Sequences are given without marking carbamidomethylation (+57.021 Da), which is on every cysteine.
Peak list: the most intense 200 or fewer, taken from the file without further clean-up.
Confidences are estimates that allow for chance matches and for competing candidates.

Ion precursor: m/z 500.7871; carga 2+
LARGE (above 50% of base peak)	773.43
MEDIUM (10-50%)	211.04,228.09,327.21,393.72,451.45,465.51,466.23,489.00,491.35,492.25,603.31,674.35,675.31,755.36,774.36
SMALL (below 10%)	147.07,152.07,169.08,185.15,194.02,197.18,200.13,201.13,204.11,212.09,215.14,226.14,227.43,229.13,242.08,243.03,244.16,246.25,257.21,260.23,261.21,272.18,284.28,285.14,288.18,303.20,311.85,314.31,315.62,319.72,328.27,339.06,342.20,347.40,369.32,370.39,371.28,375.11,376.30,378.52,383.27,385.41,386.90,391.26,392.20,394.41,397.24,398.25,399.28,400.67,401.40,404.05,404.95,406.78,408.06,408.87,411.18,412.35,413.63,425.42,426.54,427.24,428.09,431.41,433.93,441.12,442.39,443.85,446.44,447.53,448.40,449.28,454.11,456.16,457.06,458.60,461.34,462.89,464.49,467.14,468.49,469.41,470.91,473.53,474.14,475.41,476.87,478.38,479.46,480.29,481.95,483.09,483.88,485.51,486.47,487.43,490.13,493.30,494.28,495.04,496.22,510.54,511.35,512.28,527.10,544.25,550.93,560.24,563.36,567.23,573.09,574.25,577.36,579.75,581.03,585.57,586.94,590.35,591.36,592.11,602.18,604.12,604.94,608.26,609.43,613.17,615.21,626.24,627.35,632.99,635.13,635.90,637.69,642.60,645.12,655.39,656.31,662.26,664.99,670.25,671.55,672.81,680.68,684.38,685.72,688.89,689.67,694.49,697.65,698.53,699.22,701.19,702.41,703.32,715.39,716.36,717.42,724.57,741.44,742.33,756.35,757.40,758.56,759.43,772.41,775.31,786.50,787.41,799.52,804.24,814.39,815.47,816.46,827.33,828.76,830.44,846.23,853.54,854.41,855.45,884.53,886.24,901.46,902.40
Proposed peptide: VQVALDDIK
P(correct): 0.99
Modifications: none
Formula: C44H77N11O15
Calculated mass: 999.5601 Da
Precursor error: -0.4 ppm
Matched intensity: 49%
Bond coverage: 7 of 8
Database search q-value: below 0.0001
Protein: Proline--tRNA ligase (proS, A0AAC9W351)
Position in protein: 373-381
Protein's organism: Eubacterium limosum
Observed mass: 999.560 Da
Peak annotations: 211.04 is b2-NH3, 228.09 is b2, 260.23 is y2, 327.21 is b3, 375.11 is y3, 376.30 is y3 13C, 398.25 is b4, 399.28 is b4 13C, 451.45 is y8^2, 492.25 is parent-H2O^2, 511.35 is b5, 603.31 is y5, 604.12 is y5 13C, 626.24 is b6, 674.35 is y6, 675.31 is y6 13C, 741.44 is b7, 742.33 is b7 13C, 755.36 is y7-H2O, 773.43 is y7, 774.36 is y7 13C, 901.46 is y8, 902.40 is y8 13C

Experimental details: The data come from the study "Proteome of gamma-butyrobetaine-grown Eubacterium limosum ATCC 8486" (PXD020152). The biological material was derived from Eubacterium limosum. Experimental condition: strain: ATCC 8486; genome: CP019962.1; material: cells; treatment: gamma-butyrobetaine as growth substrate; dose: 50 mM; medium: defined anaerobic low salt medium. Digested with trypsin. Acquisition instrument: Orbitrap Fusion. Fragment tolerance: 0.5 m/z.